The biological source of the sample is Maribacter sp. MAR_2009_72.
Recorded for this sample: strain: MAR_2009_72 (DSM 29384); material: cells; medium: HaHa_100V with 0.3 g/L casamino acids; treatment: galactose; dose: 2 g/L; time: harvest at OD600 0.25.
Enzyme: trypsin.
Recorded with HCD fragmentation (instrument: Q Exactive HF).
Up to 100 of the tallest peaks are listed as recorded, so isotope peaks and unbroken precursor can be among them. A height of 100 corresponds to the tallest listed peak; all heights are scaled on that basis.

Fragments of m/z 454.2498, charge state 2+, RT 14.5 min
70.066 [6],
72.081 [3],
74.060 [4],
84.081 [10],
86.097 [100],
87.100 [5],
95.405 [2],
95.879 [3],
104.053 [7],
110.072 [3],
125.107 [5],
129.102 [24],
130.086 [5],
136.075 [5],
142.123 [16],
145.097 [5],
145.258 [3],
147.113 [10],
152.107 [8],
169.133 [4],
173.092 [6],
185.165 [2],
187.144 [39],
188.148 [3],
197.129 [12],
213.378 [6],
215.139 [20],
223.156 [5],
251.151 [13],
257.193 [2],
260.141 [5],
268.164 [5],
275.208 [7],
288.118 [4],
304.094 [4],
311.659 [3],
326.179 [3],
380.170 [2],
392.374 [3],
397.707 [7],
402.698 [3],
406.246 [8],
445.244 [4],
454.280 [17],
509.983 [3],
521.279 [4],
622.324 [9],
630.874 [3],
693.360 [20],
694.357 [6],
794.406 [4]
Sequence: LTATDMKK (prob. 99%)
Modifications: none
Calculated monoisotopic mass: 906.4845 Da
Bonds covered: 7 of 7
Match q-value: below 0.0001
Stretches of unproven order: none
Peak assignments: immonium T = 74.06 | immonium K-NH3 = 84.08 | immonium L/I = 86.10 | immonium L/I isotope = 87.10 | immonium M = 104.05 | y1-H2O = 129.10 | y1-NH3 = 130.09 | TA-CO internal = 145.10 | y1 = 147.11 | TA internal = 173.09 | a2 = 187.14 | a2 isotope = 188.15 | b2-H2O = 197.13 | b2 = 215.14 | MK internal = 260.14 | b3-H2O = 268.16 | y2 = 275.21 | ATD internal = 288.12 | y7^2 = 397.71 | y3 = 406.25 | p-H2O^2 = 445.24 | y4 = 521.28 | y5 = 622.32 | y6 = 693.36 | y6 isotope = 694.36 | y7 = 794.41